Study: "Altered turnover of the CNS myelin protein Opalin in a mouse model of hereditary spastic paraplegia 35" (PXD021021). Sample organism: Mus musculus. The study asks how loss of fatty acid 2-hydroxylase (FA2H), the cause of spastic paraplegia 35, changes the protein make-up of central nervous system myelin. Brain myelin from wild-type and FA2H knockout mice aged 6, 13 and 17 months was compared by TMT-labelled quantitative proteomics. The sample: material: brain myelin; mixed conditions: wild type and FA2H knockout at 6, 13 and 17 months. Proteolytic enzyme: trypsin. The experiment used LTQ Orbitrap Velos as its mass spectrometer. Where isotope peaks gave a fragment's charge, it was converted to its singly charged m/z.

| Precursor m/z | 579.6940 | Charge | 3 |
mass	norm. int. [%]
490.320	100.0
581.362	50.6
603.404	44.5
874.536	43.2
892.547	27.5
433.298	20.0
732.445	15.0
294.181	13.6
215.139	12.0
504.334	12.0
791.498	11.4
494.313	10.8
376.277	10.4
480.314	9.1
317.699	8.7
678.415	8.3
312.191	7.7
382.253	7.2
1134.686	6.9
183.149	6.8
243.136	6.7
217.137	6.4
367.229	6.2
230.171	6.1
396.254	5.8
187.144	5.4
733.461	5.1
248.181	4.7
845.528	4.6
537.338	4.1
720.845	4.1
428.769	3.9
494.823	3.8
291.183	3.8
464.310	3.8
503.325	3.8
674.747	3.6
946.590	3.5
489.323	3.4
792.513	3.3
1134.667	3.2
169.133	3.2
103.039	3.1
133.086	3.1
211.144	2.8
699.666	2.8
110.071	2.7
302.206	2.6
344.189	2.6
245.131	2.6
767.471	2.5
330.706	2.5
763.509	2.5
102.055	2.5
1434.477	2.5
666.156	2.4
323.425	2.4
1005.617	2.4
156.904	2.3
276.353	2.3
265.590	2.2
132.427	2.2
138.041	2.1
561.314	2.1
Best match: [TMT6plex]-HLTPITLELGGK[TMT6plex]
Estimated confidence: 99%
Elemental formula: C74[13C]8H139N17[15N]2O21; Monoisotopic mass: 1736.0602 Da; Explained intensity: 77%; Cleavages seen: 11 of 11; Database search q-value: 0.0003; Measured neutral mass: 1736.060 Da
Labelled peaks:
mz,ion
490.320,y3
581.362,b3
603.404,y4
874.536,b6-H2O
892.547,b6
433.298,y2
732.445,y5
294.181,int LTP-H2O
215.139,int LT
791.498,b5
494.313,b7-H2O++
376.277,y1
480.314,b2
678.415,b4
312.191,int LTP
183.149,int PI-CO
243.136,int LE
367.229,b1
230.171,intact tag
396.254,b5++
187.144,int LT-CO
845.528,y6
291.183,b3++
1134.667,b8
211.144,int PI
110.071,Imm-H
302.206,y4++
330.706,b4-H2O++
763.509,a5
102.055,Imm-E